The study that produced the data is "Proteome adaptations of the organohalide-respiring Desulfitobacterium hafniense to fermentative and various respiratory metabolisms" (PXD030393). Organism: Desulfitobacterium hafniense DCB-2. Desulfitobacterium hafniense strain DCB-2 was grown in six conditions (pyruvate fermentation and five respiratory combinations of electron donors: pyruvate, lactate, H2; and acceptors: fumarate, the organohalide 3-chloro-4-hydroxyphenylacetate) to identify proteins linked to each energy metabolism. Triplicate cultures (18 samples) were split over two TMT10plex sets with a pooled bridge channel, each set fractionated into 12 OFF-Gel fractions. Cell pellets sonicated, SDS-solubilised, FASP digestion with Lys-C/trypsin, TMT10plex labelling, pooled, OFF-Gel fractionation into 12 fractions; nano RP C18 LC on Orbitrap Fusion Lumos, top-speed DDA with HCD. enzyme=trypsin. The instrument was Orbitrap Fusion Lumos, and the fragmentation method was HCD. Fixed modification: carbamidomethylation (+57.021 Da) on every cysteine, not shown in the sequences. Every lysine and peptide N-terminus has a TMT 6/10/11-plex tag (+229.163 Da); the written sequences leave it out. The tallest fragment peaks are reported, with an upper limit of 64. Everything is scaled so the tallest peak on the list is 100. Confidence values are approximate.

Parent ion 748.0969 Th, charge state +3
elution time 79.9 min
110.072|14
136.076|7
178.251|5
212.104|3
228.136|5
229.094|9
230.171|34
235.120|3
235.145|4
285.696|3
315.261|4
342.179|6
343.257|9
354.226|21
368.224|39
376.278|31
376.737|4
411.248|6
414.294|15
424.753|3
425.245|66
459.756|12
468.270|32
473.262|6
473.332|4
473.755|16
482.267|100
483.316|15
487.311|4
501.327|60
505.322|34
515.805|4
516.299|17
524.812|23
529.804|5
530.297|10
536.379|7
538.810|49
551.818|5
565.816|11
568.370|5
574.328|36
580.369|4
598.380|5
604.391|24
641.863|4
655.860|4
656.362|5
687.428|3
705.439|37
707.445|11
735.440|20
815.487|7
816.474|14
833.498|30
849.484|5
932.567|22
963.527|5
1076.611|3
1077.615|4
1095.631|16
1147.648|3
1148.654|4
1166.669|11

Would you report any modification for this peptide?
None to report.

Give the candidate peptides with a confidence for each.
LASPHNNLAYVQTVEK [near certain, 99%]

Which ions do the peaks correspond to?
immonium H	110.07
immonium Y	136.08
internal NL	228.14
internal NN	229.09
cleaved tag	230.17
internal PH	235.12
a1	315.26
internal NNL	342.18
b1	343.26
b5²⁺	368.22
y1	376.28
b2	414.29
b6²⁺	425.25
b7-H2O²⁺	473.26
a3	473.33
b7-NH3²⁺	473.76
b7²⁺	482.27
b3-H2O	483.32
y2-H2O	487.31
b3	501.33
y2	505.32
b8-H2O²⁺	529.80
b8-NH3²⁺	530.30
b8²⁺	538.81
b9-NH3²⁺	565.82
b9²⁺	574.33
b4-H2O	580.37
b4	598.38
y3	604.39
b10²⁺	655.86
b10²⁺ 13C	656.36
y4-H2O	687.43
y4	705.44
a5	707.45
b5	735.44
y5-H2O	815.49
y5-NH3	816.47
y5	833.50
b6	849.48
y6	932.57
b7	963.53
b8	1076.61
y7-H2O	1077.62
y7	1095.63
b9	1147.65
y8-H2O	1148.65
y8	1166.67

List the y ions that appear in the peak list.
y1, y2, y3, y4, y5, y6, y7 and y8.

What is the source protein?
NADH-quinone oxidoreductase subunit D (nuoD, Q24UB8), residues 74 to 89.

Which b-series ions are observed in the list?
b1, b2, b3, b4, b5, b6, b7, b8, b9 and b10.